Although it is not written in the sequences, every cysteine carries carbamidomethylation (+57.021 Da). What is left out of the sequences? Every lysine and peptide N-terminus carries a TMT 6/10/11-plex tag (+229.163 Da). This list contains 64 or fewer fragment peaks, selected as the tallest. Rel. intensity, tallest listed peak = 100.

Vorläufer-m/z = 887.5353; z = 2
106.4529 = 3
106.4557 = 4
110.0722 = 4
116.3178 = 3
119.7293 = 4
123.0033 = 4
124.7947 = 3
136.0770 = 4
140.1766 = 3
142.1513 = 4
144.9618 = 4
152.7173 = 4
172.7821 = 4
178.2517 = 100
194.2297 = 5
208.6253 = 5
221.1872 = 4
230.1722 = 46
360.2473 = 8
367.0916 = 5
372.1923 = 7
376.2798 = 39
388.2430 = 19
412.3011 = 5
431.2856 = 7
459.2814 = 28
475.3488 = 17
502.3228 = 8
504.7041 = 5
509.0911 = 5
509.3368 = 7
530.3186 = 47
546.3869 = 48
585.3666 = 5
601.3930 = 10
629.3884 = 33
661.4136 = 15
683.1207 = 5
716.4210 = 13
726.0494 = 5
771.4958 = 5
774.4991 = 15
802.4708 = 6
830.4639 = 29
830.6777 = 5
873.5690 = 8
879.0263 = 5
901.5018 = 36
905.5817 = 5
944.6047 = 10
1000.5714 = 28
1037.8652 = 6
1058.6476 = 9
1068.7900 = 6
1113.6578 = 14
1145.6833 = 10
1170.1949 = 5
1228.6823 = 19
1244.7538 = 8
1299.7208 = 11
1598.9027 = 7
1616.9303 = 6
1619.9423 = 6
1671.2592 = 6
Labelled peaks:
376.28: y1 +K
475.35: y2 +V
546.39: y3 +A
661.41: y4 +D
774.50: y5 +I
873.57: y6 +V
944.60: y7 +A
1058.65: y8 +N
1145.68: y9 +S
1244.75: y10 +V
388.24: b2 +GT
459.28: b3 +A
530.32: b4 +A
629.39: b5 +V
716.42: b6 +S
830.46: b7 +N
901.50: b8 +A
1000.57: b9 +V
1113.66: b10 +I
1228.68: b11 +D
1299.72: b12 +A
360.25: a2
431.29: a3
502.32: a4
601.39: a5
802.47: a7
879.03: prec-NH3++
372.19: internal AVSN
230.17: intact tag
Rank 1: GTAAVSNAVIDAVK - 0.99
Calculated monoisotopic mass: 1773.0402 Da | Mass error: +8.9 ppm | Bond coverage: 12 of 13 | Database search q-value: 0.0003 | From protein: Putative cell wall binding repeat 2-containing protein (Dhaf_4483, B8FWI6) | Protein positions: 289-302 | Organism: Desulfitobacterium hafniense | Measured neutral mass: 1773.056 Da | Cleavage: one end was not made by the enzyme | Residues whose order the peaks leave open: G1-T2

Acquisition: This sample is of Desulfitobacterium hafniense DCB-2 origin. Digestion protease: trypsin. Fragmentation was carried out by HCD, with Orbitrap Fusion Lumos as the instrument.